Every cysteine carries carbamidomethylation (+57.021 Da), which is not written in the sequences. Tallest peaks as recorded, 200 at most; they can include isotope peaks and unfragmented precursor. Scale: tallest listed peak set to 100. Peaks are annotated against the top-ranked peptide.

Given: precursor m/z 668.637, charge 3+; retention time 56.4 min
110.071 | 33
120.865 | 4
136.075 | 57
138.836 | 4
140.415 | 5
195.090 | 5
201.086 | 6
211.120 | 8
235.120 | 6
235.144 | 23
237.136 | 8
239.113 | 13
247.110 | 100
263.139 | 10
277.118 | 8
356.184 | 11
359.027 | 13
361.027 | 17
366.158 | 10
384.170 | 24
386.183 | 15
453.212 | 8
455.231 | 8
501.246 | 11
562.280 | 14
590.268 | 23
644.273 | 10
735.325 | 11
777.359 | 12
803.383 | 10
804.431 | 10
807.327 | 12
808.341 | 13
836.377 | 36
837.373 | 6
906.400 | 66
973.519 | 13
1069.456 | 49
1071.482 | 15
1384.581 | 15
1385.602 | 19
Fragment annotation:
247.110 → y2
384.170 → y3
735.325 → y6
836.377 → y7
263.139 → b2
501.246 → b4
777.359 → b6
906.400 → b7
1069.456 → b8
366.158 → y3-18
235.144 → a2
211.120 → internal-TH-28
235.120 → internal-HP
237.136 → internal-HV
239.113 → internal-TH
277.118 → internal-FE
386.183 → internal-THF
453.212 → internal-VTDH
110.071 → immonium H
136.075 → immonium Y
837.373 → y7 13C
Assignment: VYTHFEEYVTDHVHPM
ID confidence: 99%
Mods: none
Molecular formula: C92H126N22O27S
Explained intensity: 69%
Bonds covered: 9 of 15
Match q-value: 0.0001
Measured neutral mass: 2002.889 Da
Residues the ladder does not order: V1-Y2, T3-H4, F5-E6, D11-V13, P15-M16

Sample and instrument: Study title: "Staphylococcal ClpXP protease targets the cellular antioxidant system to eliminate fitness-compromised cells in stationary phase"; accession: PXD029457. In terms of species, the sample is from Staphylococcus aureus. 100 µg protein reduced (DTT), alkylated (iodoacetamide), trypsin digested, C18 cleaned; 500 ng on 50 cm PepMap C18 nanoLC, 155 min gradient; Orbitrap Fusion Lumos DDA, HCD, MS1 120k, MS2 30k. Digestion was done with trypsin. Acquisition instrument: Orbitrap Fusion Lumos.